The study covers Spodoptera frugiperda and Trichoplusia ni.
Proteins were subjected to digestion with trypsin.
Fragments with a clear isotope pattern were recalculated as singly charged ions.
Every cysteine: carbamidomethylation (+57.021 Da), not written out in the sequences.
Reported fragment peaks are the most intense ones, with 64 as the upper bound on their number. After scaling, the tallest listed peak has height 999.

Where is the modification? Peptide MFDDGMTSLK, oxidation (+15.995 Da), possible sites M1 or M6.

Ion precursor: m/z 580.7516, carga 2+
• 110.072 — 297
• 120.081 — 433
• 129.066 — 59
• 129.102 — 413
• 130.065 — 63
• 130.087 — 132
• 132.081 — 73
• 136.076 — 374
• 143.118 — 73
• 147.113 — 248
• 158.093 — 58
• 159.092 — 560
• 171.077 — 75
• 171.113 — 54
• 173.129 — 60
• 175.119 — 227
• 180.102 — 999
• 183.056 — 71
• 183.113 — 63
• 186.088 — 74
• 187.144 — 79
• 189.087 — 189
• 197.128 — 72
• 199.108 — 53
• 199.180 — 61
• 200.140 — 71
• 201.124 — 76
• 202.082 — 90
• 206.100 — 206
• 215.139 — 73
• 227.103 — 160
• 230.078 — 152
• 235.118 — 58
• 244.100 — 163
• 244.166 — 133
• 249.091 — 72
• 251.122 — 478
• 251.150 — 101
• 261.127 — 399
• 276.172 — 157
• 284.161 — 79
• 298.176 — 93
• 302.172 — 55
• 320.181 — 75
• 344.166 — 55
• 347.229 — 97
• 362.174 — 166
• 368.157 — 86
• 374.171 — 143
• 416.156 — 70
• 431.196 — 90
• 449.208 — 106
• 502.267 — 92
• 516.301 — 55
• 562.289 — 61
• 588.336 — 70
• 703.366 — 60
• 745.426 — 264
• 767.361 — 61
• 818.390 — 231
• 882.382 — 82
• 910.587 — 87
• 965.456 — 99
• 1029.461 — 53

The modification must be on M6, not on M1, to fit y7 at 767.361, y8 at 882.382 and y9 at 1029.461. The peptide is MFDDGM[+15.9949]TSLK, with the modification on M6.

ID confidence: 0.99
Marked peaks: 120.081 (immonium F) | 129.102 (y1-H2O) | 130.087 (y1-NH3) | 147.113 (y1) | 251.122 (a2) | 347.229 (y3) | 588.336 (y6-CH4SO) | 703.366 (y7-CH4SO) | 767.361 (y7) | 818.390 (y8-CH4SO) | 882.382 (y8) | 965.456 (y9-CH4SO) | 1029.461 (y9)